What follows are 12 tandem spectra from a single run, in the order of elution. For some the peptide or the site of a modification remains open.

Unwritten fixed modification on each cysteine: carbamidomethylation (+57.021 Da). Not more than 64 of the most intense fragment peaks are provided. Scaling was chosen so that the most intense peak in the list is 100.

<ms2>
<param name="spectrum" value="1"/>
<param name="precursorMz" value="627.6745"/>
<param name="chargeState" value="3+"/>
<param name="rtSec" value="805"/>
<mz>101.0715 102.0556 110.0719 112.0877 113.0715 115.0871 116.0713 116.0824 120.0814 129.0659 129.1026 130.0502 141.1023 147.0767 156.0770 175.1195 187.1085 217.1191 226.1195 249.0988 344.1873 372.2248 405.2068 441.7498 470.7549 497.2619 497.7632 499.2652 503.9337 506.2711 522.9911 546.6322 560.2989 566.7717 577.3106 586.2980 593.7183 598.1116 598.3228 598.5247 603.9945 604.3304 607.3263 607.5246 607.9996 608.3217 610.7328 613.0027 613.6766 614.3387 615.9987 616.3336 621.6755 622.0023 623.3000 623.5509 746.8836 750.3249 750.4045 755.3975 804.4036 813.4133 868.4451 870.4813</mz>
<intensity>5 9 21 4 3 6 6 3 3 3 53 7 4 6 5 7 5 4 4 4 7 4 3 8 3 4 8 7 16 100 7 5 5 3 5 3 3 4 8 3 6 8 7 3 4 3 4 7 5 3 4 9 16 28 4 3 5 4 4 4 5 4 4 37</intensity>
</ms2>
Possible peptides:
- KKDLRNDERTRHELA, 0.85
Modified residues: none; Monoisotopic mass: 1879.9977 Da; Explained intensity: 64%; Stretches of unproven order: L4-D7, R9-A15
Identified fragments: y7++ = 441.7498 | y8++ +E = 506.2711 | y12++ = 755.3975 | y12+++ = 503.9337 | b2++ +KK = 129.1026 | b3 +D = 372.2248 | b7 = 870.4813 | y4-H2O++ = 226.1195 | y5-H2O = 607.3263 | y5-NH3 = 608.3217 | y8-H2O++ = 497.2619 | y8-NH3++ = 497.7632 | y12-NH3++ = 746.8836 | y13-NH3++ = 804.4036 | y14-NH3++ = 868.4451 | precursor-H2O+++ = 621.6755 | precursor-NH3+++ = 622.0023 | internal-DLRN = 499.2652 | imm. E = 102.0556 | imm. H = 110.0719 | imm. R-NH3 = 112.0877

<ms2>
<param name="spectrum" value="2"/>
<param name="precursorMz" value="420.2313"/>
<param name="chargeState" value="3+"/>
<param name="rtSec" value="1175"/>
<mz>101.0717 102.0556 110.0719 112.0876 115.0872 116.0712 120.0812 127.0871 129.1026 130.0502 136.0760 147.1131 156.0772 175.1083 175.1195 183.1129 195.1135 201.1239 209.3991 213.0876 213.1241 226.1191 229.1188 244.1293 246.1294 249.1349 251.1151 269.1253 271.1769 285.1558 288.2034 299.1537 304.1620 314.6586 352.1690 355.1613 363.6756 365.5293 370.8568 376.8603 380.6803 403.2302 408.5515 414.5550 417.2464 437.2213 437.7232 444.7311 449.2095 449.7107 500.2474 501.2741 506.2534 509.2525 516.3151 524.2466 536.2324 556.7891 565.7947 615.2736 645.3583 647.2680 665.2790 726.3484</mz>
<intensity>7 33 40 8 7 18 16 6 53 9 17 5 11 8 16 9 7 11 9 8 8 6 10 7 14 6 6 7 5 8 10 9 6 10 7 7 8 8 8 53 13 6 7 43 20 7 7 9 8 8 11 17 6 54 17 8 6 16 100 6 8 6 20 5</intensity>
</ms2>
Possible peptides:
- KERAEEVERL, 0.99
Modified residues: none; Monoisotopic mass: 1257.6677 Da; Explained intensity: 33%; Stretches of unproven order: R3-E5, R9-L10
Identified fragments: y2 +RL = 288.2034 | y3 +E = 417.2464 | y4 +V = 516.3151 | y5 +E = 645.3583 | y8++ +RAE = 501.2741 | y9++ +E = 565.7947 | y2-NH3 = 271.1769 | y9-H2O++ = 556.7891 | b5-NH3++ = 299.1537 | b6-NH3 = 726.3484 | b6-NH3++ = 363.6756 | precursor-NH3+++ = 414.5550 | imm. E = 102.0556 | imm. R-NH3 = 112.0876

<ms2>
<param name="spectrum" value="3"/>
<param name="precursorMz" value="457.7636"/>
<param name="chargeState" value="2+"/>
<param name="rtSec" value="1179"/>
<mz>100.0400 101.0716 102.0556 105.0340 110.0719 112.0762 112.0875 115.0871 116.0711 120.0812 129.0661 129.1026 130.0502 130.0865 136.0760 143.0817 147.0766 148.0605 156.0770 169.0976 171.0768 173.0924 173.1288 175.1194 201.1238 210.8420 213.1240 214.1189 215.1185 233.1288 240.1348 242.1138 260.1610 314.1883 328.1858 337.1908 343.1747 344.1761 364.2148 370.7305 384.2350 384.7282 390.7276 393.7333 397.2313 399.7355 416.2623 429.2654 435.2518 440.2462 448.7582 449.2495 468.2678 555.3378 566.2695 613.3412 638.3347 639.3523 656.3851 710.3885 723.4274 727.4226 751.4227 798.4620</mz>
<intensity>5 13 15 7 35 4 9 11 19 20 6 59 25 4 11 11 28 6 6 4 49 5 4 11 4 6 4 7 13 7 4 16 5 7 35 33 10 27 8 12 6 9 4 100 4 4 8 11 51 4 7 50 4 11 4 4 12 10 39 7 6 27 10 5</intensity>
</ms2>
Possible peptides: no peptide assigned

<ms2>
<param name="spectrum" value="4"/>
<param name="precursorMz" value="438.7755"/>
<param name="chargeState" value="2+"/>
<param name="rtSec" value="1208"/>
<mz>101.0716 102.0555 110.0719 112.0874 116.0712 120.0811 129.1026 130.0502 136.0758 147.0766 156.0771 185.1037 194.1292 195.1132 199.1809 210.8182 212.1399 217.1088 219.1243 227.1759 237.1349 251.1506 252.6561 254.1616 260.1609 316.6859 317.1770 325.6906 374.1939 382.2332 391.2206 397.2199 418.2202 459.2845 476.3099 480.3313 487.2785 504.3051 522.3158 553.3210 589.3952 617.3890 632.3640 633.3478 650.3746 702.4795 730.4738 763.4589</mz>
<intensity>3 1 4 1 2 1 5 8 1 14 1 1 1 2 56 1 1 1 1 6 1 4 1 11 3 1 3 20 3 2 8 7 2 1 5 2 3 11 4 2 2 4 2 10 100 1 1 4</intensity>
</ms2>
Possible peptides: no peptide assigned

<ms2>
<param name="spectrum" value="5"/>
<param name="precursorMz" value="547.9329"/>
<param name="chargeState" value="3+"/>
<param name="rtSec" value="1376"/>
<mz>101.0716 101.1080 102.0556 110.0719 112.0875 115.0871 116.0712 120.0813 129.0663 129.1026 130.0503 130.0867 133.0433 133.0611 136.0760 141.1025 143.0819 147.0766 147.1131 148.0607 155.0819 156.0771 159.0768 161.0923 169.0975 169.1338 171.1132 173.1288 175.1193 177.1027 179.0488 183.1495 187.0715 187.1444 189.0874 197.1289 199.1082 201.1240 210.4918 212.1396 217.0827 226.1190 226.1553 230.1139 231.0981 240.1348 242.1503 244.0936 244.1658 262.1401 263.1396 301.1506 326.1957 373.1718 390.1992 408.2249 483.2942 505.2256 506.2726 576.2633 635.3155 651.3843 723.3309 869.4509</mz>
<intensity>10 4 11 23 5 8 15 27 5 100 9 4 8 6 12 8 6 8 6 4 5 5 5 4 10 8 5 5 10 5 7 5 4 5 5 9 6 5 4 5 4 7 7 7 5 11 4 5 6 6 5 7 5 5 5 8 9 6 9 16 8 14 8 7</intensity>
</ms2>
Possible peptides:
- KM[Oxidation]IKDADTFADQDK, 0.90
Modified residues: oxidation on M2; Monoisotopic mass: 1640.7716 Da; Explained intensity: 36%; Stretches of unproven order: K1-T8
Identified fragments: y1 +K = 147.1131 | y2 +D = 262.1401 | y3 +Q = 390.1992 | y4 +D = 505.2256 | y5 +A = 576.2633 | y6 +F = 723.3309 | y1-H2O = 129.1026 | y1-NH3 = 130.0867 | y3-NH3 = 373.1718 | b2-CH4SO = 212.1396 | a1 = 101.1080 | imm. Q = 101.0716 | imm. F = 120.0813

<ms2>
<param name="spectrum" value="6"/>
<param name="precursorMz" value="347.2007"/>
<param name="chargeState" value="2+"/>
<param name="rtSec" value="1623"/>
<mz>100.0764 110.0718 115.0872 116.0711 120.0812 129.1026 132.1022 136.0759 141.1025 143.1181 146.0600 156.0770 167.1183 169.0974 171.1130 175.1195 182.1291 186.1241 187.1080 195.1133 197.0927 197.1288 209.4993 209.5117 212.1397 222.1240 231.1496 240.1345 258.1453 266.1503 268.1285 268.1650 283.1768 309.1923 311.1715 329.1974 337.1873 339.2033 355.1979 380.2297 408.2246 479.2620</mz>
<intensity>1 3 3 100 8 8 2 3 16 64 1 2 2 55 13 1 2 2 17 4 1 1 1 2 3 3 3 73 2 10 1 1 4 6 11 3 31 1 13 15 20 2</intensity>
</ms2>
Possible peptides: no peptide assigned

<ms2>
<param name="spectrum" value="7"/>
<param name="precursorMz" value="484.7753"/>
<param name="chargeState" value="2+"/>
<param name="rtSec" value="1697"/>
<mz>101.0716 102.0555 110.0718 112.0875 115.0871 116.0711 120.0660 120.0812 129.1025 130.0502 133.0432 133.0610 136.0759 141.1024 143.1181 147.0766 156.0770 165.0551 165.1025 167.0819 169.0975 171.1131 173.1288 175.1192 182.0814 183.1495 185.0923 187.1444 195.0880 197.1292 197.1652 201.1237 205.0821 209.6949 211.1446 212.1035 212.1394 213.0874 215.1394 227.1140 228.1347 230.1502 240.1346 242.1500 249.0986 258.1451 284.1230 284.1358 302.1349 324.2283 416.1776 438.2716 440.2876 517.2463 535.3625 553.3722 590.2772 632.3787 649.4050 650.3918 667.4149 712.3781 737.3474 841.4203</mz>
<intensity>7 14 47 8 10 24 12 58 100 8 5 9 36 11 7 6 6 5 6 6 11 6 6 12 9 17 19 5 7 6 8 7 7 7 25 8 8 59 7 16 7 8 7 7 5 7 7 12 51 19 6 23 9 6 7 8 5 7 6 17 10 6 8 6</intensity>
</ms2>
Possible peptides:
- KTPLLNPDA, 0.95
Modified residues: none; Monoisotopic mass: 967.5338 Da; Explained intensity: 16%; Stretches of unproven order: K1-T2, P3-L4, D8-A9
Identified fragments: y2 +DA = 205.0821 | y3 +P = 302.1349 | y4 +N = 416.1776 | b2 +KT = 230.1502 | b4 +PL = 440.2876 | b5 +L = 553.3722 | b6 +N = 667.4149 | y3-H2O = 284.1230 | b2-H2O = 212.1394 | b5-H2O = 535.3625 | b6-H2O = 649.4050 | b6-NH3 = 650.3918

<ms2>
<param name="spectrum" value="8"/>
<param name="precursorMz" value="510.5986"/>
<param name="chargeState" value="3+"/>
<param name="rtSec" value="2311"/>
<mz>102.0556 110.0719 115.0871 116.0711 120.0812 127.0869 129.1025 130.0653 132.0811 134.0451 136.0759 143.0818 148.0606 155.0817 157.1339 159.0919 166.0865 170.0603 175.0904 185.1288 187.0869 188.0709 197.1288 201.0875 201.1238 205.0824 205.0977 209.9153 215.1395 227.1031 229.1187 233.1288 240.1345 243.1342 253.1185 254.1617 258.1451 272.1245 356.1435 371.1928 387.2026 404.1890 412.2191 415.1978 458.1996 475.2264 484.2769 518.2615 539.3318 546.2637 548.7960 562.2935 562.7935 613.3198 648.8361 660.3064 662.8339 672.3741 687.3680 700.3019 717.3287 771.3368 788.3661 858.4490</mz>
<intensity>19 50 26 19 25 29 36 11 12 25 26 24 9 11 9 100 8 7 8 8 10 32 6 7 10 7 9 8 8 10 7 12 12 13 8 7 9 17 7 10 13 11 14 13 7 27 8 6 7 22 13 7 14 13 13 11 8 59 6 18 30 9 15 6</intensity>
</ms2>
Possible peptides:
- KEPGPYWPRLTAD, 0.95
Modified residues: none; Monoisotopic mass: 1528.7674 Da; Explained intensity: 29%; Stretches of unproven order: K1-E2, P3-G4, P5-Y6, P8-T11
Identified fragments: y1 +D = 134.0451 | y2 +A = 205.0824 | y6 = 672.3741 | y7 +W = 858.4490 | b2 +KE = 258.1451 | b4 +PG = 412.2191 | b2-H2O = 240.1345 | internal-PGPY = 415.1978 | internal-PRLTA = 539.3318 | imm. E = 102.0556 | imm. Y = 136.0759 | imm. W = 159.0919

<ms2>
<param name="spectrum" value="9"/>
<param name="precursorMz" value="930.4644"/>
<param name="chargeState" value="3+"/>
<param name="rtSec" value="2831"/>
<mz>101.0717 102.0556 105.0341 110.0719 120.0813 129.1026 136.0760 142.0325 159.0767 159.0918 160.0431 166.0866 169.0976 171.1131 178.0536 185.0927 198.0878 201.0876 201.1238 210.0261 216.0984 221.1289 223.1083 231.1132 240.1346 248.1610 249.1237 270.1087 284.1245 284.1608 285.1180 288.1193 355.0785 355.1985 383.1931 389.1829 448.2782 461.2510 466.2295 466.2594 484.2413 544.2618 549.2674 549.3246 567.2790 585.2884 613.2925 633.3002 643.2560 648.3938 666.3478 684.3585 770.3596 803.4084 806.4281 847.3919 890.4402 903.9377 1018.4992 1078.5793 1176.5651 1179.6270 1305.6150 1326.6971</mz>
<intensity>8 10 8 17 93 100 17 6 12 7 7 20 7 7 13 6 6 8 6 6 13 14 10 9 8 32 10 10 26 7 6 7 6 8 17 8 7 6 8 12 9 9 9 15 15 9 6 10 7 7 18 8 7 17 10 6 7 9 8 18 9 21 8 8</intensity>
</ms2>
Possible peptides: unidentified

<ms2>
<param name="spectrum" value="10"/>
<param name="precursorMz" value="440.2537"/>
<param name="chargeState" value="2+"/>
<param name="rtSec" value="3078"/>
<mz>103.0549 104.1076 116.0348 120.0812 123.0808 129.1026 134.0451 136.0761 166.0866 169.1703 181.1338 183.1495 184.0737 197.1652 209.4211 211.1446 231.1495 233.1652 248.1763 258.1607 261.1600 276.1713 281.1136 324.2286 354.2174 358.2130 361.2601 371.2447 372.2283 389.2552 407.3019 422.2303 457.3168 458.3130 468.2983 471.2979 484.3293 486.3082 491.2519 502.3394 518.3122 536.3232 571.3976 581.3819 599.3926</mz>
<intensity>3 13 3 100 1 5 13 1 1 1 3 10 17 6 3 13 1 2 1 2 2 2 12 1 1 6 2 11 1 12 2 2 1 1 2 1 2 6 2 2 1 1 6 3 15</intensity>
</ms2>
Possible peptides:
- PIFIKDF, 0.55
Identified fragments: y1 +F = 166.0866 | y2 +D = 281.1136 | b2 +PI = 211.1446 | b3 +F = 358.2130 | b4 +I = 471.2979 | b5 +K = 599.3926 | b5-H2O = 581.3819 | a2 = 183.1495 | a5 = 571.3976 | internal-IF-CO = 233.1652 | internal-IF = 261.1600 | internal-FIK = 389.2552 | internal-IFIK = 502.3394 | imm. F = 120.0812

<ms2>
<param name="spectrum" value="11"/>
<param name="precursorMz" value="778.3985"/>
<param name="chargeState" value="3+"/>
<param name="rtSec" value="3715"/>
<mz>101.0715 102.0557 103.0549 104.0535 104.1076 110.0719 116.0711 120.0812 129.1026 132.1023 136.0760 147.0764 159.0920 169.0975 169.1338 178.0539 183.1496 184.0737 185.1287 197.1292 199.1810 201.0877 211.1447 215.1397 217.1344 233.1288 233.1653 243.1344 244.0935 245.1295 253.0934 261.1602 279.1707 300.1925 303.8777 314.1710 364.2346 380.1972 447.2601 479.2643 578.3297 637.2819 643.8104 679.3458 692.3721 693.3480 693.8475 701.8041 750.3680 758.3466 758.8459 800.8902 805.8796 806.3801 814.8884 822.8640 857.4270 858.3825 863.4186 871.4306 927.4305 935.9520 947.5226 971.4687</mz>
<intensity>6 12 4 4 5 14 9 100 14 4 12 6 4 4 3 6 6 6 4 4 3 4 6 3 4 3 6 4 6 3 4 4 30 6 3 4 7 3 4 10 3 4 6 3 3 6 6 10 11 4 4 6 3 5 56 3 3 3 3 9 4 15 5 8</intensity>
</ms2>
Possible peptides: unassigned

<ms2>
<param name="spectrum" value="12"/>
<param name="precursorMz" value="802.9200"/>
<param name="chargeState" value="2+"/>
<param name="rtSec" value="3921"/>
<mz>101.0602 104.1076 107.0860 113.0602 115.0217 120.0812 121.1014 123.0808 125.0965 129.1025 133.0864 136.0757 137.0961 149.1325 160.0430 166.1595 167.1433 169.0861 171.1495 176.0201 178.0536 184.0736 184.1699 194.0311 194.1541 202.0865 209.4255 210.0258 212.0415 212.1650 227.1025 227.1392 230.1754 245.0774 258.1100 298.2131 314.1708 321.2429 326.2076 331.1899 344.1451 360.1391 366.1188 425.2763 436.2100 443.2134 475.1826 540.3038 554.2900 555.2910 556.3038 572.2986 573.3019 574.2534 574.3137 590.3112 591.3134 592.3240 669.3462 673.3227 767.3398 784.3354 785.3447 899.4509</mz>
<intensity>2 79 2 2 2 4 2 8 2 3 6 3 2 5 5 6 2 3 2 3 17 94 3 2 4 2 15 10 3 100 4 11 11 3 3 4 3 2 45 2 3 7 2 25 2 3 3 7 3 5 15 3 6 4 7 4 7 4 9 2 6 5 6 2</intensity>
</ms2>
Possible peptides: unidentified

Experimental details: The sample was prepared from Macrostomum lignano. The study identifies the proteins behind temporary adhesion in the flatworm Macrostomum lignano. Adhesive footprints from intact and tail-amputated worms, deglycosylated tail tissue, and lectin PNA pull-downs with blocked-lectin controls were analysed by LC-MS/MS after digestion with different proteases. Proteolytic enzyme: Lys-N. The instrument in this experiment was Q Exactive; ions were fragmented by HCD.